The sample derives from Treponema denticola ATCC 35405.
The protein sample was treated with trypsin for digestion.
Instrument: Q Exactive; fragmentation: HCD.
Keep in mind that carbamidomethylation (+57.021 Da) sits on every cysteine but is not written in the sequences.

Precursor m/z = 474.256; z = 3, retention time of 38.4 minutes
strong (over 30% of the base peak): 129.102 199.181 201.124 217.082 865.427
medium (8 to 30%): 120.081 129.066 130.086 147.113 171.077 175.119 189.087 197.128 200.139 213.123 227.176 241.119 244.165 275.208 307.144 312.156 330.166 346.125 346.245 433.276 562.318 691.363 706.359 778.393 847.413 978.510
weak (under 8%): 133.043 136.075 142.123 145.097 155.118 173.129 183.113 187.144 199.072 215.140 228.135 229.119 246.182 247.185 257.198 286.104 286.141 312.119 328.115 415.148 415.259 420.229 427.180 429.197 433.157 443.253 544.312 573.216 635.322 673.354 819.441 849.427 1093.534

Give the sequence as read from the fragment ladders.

For precursor m/z 474.256 and charge 3+: neutral mass 1419.746 Da.

y ions: C-terminus first, starting mass water plus a proton (19.018):
y1 147.113: +128.095 = K
y2 275.208: +128.095 = K
y3 346.245: +71.037 = A
y4 433.276: +87.031 = S
y5 562.318: +129.042 = E
y6 691.363: +129.045 = E
y7 778.393: +87.030 = S
y8 865.427: +87.034 = S
y9 978.510: +113.083 = L/I
y10 1093.534: +115.024 = D
Difference between MH+ and the last y ion: 327.22 = an unassigned stretch

b series, read from the N-terminus, starting from a proton (1.007):
b2 227.176: +226.169 = tentatively L/I + L/I
b4 443.253: +216.077 = a gap consistent with D + T, or E + S

Given the precursor mass, the b ion at 227.176 and the y ion at 1093.534 break bonds that are 101.05 apart: T

Sequence with mass gaps: [226.169]TDLSSEESAKK. L is written for L/I.

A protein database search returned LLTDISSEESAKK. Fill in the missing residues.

LL weighs 226.168, for the gap of 226.169.
Calculated mass 1419.746 Da; observed 1419.746 Da.

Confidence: 99%
Peak assignments: 147.113 (y1), 275.208 (y2), 346.245 (y3), 433.276 (y4), 562.318 (y5), 691.363 (y6), 778.393 (y7), 865.427 (y8), 978.510 (y9), 1093.534 (y10), 227.176 (b2), 443.253 (b4), 129.102 (y1-H2O), 130.086 (y1-NH3), 257.198 (y2-H2O), 544.312 (y5-H2O), 673.354 (y6-H2O), 847.413 (y8-H2O), 199.181 (a2), 312.156 (internal LTD-H2O), 328.115 (internal SEE-H2O), 330.166 (internal LTD), 346.125 (internal SEE), 433.157 (internal SSEE)